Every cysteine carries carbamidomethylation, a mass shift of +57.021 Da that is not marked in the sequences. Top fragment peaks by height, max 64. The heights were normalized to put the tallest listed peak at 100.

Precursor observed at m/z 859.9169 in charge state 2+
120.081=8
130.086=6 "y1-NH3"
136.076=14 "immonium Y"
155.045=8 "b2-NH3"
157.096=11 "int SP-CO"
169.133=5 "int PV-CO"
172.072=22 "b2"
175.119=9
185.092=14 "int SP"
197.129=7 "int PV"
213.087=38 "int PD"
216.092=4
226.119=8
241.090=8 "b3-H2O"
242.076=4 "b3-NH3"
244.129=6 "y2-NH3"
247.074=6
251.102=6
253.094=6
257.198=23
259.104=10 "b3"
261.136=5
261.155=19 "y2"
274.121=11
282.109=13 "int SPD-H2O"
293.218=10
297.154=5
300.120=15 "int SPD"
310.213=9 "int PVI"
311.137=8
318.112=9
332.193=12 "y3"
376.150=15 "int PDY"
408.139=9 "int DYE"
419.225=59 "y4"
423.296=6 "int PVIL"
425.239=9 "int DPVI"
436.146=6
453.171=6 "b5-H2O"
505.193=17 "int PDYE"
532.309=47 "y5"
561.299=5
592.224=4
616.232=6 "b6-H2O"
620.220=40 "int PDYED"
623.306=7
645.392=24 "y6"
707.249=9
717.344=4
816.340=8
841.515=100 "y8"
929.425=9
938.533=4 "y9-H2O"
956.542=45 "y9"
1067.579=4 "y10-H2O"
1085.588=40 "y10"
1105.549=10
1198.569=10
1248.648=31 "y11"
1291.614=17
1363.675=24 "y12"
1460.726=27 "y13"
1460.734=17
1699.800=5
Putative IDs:
#1 GNSPDYEDPVILSANK - 0.99
Mods: none | Molecular formula: C74H115N19O28 | Calculated monoisotopic mass: 1717.8159 Da | Bond coverage: 12 of 15

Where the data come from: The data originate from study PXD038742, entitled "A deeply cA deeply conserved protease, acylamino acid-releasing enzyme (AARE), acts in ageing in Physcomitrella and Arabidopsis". Sample details: organism: Physcomitrella patens. The peptides result from digestion with trypsin. The peptides were measured on Q Exactive.